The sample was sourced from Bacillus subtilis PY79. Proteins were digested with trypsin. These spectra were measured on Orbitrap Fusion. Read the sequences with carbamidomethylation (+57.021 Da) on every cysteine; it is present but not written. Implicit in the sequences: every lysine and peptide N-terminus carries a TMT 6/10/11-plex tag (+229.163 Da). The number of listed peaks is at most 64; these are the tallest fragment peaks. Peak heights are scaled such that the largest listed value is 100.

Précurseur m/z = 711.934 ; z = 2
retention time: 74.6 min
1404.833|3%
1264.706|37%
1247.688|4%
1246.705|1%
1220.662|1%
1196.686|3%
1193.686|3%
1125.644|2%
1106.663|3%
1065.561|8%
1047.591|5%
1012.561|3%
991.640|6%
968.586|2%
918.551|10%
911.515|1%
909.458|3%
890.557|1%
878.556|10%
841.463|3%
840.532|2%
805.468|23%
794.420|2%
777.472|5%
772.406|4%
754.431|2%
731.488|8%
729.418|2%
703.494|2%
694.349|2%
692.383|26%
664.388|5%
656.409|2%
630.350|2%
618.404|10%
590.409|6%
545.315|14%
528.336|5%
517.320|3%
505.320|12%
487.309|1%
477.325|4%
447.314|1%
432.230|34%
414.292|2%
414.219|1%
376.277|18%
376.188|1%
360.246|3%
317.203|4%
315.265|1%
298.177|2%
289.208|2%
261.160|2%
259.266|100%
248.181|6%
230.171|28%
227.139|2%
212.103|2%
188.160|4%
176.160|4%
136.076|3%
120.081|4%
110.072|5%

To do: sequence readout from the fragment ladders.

The precursor has m/z 711.934 and charge 2+, which gives a neutral mass of 1421.853 Da.

The y series goes from the C-terminus, and its starting value is water plus a proton (19.018):
y1 376.277: +357.259 = K(+229.16)
y2 505.320: +129.043 = E
y3 618.404: +113.084 = L/I
y4 731.488: +113.084 = L/I
y5 878.556: +147.068 = F
y6 991.640: +113.084 = L/I
y7 1106.663: +115.023 = D
Step from the last y ion to MH+: 316.20 = S with the terminal +229.16

b series (read from the N-terminus; start 1.007, a proton):
b1 317.203: +316.196 = S with the terminal +229.16
b2 432.230: +115.027 = D
b3 545.315: +113.085 = L/I
b4 692.383: +147.068 = F
b5 805.468: +113.085 = L/I
b6 918.551: +113.083 = L/I
b7 1047.591: +129.040 = E
From the last b ion to the whole peptide (MH+ - H2O): 357.26 = K(+229.16)

The matched sequence, SDIFLIEK, has a theoretical mass of 1421.854 Da. The masses do not tell L from I, so that choice is not read from the ladders.

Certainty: almost certain
Ion assignments:
mz,ion
376.277,y(1)
505.320,y(2)
618.404,y(3)
731.488,y(4)
878.556,y(5)
991.640,y(6)
1106.663,y(7)
317.203,b(1)
432.230,b(2)
545.315,b(3)
692.383,b(4)
805.468,b(5)
918.551,b(6)
1047.591,b(7)
487.309,y(2)-H2O
414.219,b(2)-H2O
289.208,a(1)
517.320,a(3)
664.388,a(4)
777.472,a(5)
890.557,a(6)
261.160,IF internal
376.188,DIF internal
120.081,imm. F
230.171,tag ion